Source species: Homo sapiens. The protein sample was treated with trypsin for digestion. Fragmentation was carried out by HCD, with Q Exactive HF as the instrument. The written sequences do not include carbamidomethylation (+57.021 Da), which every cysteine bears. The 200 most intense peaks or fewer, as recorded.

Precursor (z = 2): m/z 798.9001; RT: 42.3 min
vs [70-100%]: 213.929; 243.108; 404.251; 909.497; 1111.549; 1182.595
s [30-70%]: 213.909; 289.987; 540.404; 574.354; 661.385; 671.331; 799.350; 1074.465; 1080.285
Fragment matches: 404.251 y3+ +GK(+72.02)K, 574.354 y5+ +GI, 661.385 y6+ +S, 909.497 y8+ +TF, 1111.549 y10+ +SD, 1182.595 y11+ +A, 243.108 internal-NQ
Proposed sequence: TANQASDTFSGIGK(+72.02)K (prob. 35%) / another sequence or form (prob. 65%)